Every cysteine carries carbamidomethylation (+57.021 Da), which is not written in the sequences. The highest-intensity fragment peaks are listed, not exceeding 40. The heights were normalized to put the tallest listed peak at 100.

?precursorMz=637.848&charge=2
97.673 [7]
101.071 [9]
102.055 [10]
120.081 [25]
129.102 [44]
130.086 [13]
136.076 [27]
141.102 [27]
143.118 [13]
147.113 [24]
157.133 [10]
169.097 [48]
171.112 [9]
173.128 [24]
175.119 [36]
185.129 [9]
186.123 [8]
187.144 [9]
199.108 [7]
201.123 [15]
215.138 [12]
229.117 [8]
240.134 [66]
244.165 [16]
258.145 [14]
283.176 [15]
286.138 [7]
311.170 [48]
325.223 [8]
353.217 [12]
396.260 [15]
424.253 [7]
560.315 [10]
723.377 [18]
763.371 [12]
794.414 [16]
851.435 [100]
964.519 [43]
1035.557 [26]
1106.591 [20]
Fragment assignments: 175.12 = y1 +R, 560.32 = y5, 723.38 = y6 +Y, 794.41 = y7 +A, 851.44 = y8 +G, 964.52 = y9 +I, 1035.56 = y10 +A, 1106.59 = y11 +A, 169.10 = b2 +AP, 240.13 = b3 +A, 311.17 = b4 +A, 424.25 = b5 +I, 141.10 = a2, 283.18 = a4, 396.26 = a5, 143.12 = int IG-28, 157.13 = int AI-28, 171.11 = int IG, 185.13 = int AI, 353.22 = int PAAI, 101.07 = immonium Q, 136.08 = immonium Y
Interpretation: APAAIGAYSQAVR
Conf.: very high
Calculated monoisotopic mass: 1273.6779 Da | Explained intensity: 69% | Bonds covered: 8 of 12

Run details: Digestion enzyme: trypsin. MS2 spectra: HCD, acquired on Q Exactive Plus.